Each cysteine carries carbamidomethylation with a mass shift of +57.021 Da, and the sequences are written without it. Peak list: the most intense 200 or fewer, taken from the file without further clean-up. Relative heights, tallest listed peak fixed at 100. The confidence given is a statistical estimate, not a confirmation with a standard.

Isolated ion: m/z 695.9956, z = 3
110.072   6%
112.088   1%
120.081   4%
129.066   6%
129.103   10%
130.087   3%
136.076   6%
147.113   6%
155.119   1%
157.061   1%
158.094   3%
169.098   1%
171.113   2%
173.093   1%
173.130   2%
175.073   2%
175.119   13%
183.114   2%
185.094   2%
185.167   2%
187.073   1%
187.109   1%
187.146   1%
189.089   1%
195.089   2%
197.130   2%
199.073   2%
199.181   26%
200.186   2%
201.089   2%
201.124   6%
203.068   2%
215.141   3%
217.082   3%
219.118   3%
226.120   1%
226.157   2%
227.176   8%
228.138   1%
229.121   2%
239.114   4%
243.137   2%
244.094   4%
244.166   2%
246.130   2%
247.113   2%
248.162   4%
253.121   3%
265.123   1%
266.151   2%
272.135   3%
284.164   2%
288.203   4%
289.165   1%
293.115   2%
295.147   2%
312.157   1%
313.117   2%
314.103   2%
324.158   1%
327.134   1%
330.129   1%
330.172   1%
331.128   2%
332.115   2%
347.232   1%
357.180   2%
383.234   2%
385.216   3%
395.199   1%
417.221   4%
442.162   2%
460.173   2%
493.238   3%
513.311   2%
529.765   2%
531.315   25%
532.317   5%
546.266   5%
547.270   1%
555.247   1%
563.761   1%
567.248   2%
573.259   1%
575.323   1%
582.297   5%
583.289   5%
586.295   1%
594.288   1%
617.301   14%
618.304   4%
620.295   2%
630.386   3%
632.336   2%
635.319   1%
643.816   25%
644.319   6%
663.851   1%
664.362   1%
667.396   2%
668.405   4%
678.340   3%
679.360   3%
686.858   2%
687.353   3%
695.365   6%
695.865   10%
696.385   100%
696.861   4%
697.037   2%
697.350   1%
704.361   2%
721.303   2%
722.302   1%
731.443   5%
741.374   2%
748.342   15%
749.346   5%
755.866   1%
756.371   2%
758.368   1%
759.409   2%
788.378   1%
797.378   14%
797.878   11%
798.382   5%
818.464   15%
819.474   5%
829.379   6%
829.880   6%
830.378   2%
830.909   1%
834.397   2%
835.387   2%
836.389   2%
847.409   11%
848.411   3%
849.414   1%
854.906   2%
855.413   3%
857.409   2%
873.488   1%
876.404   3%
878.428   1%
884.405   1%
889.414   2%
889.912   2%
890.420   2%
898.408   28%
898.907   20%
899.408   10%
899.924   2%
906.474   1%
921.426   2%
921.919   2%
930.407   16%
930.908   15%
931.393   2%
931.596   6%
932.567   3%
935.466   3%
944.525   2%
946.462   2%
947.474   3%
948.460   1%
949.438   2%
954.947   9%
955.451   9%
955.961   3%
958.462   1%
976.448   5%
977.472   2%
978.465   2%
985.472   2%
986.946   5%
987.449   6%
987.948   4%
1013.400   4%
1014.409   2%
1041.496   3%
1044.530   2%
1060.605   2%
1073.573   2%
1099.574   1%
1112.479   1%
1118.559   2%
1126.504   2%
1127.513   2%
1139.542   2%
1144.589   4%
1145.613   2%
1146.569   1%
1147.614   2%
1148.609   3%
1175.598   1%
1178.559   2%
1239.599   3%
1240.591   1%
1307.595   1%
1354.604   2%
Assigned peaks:
m/z 175.12: y1 +R
m/z 289.17: y2 +N
m/z 417.22: y3 +Q
m/z 546.27: y4 +E
m/z 617.30: y5 +A
m/z 748.34: y6 +M
m/z 847.41: y7 +V
m/z 976.45: y8 +E
m/z 1354.60: y11 +SQY
m/z 755.87: y12(2+) +R
m/z 829.38: y13(2+) +M(+15.99)
m/z 930.41: y15(2+) +SD
m/z 986.95: y16(2+) +L
m/z 227.18: b2 +IL
m/z 947.47: b8
m/z 620.30: b10(2+) +YE
m/z 835.39: b14(2+)
m/z 158.09: y1-NH3
m/z 272.14: y2-NH3
m/z 265.12: y4-NH3(2+)
m/z 797.38: y13-CH4SO(2+)
m/z 898.41: y15-CH4SO(2+)
m/z 954.95: y16-CH4SO(2+)
m/z 199.18: a2
m/z 112.09: immonium R-NH3
m/z 136.08: immonium Y
m/z 200.19: a2 isotope
m/z 547.27: y4 isotope
m/z 618.30: y5 isotope
m/z 749.35: y6 isotope
m/z 756.37: y12(2+) isotope
m/z 797.88: y13-CH4SO(2+) isotope
m/z 798.38: y13-CH4SO(2+) 2nd isotope
m/z 829.88: y13(2+) isotope
m/z 830.38: y13(2+) 2nd isotope
m/z 848.41: y7 isotope
m/z 849.41: y7 2nd isotope
m/z 898.91: y15-CH4SO(2+) isotope
m/z 899.41: y15-CH4SO(2+) 2nd isotope
m/z 930.91: y15(2+) isotope
m/z 955.45: y16-CH4SO(2+) isotope
m/z 955.96: y16-CH4SO(2+) 2nd isotope
m/z 987.45: y16(2+) isotope
m/z 987.95: y16(2+) 2nd isotope
Best match: ILSDM(+15.99)RSQYEVMAEQNR (very strong, 99%)
Precursor error: +1.5 ppm
Explained intensity: 37%
Cleavages seen: 14 of 16
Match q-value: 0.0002
From protein: Keratin, type I cytoskeletal 19 (KRT19, P08727)
Measured neutral mass: 2084.965 Da
Order not fixed by the main ion series: S3-D4, S7-Q8

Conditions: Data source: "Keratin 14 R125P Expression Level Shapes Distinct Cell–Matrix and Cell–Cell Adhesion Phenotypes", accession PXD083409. The material is from Homo sapiens. Experimental condition: material: integrin adhesion complexes from keratinocytes; time: 72 h culture; extract: DTBP-crosslinked integrin adhesion complex isolation, in-gel trypsin digestion. For digestion, trypsin was used. Analysis was carried out on Q Exactive HF.